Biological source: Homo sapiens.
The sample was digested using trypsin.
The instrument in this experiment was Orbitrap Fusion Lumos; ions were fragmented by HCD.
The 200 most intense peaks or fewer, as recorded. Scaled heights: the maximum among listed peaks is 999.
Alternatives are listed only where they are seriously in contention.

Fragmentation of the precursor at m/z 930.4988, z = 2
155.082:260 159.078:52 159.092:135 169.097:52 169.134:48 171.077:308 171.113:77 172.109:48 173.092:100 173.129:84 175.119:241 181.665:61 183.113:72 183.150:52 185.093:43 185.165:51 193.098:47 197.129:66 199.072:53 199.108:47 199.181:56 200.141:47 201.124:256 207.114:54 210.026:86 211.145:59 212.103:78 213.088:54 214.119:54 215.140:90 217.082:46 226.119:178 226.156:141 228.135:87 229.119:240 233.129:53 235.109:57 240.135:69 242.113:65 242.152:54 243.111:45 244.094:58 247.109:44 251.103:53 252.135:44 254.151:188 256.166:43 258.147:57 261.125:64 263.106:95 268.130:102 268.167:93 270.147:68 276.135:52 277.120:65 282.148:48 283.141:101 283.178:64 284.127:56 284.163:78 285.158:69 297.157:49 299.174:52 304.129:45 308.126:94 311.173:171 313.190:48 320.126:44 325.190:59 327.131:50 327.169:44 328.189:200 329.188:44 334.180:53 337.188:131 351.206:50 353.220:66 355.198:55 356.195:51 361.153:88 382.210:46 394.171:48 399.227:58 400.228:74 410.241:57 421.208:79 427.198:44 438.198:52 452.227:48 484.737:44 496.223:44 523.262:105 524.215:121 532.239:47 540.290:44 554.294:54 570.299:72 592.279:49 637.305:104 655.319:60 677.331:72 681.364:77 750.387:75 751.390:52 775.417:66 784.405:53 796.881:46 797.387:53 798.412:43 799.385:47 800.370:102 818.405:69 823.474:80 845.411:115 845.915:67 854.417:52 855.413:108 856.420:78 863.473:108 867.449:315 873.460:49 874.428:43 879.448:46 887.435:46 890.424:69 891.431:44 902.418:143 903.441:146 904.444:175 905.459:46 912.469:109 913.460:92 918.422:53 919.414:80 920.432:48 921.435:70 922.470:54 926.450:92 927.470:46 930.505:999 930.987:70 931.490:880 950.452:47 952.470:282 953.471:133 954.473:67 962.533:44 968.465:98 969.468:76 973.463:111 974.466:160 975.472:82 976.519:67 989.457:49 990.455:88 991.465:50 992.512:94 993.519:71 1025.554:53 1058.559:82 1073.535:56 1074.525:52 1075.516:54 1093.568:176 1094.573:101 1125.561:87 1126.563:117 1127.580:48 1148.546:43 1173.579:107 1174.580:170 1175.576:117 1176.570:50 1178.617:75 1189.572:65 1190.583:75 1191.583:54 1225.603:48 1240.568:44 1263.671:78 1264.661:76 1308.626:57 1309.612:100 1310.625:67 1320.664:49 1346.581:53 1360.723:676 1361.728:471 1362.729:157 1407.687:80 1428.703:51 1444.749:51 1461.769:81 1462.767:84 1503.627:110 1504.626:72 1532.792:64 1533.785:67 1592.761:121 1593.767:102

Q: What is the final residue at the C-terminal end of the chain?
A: The residue is arginine (R).

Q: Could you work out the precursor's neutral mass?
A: 1858.983 Da, where the mass equals 2 times (m/z − 1.00728).

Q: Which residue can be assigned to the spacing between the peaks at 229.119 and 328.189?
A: The spacing of 99.070 matches valine (V), whose residue mass is 99.068.

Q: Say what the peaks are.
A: 175.119 y1+ +R, 452.227 y3+ +YN, 523.262 y4+ +A, 750.387 y6+ +NL, 863.473 y7+ +L, 992.512 y8+ +E, 1093.568 y9+ +T, 1263.671 y11+ +GL, 1360.723 y12+ +P, 1461.769 y13+ +T, 1532.792 y14+ +A, 229.119 b2+ +DL, 328.189 b3+ +V, 399.227 b4+ +A, 1444.749 y13-NH3+, 201.124 a2+, 252.135 internal ATP-H2O, 268.167 internal PGL, 270.147 internal ATP, 299.174 internal NLA, 327.169 internal ATPG, 751.390 y6+ isotope, 993.519 y8+ isotope, 1094.573 y9+ isotope, 1361.728 y12+ isotope, 1362.729 y12+ 2nd isotope, 1462.767 y13+ isotope, 1533.785 y14+ isotope

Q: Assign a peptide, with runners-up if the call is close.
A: DLVATPGLTELNLAYNR (confidence 98%)

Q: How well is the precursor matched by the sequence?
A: Against the calculated m/z of 930.4967, the error is +2.2 ppm.

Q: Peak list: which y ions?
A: y1, y3, y4, y6, y7, y8, y9, y11, y12, y13 and y14.

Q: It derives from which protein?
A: Podocan-like protein 1 (PODNL1, Q6PEZ8), residues 377 to 393.

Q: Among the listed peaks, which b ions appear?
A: b2, b3 and b4.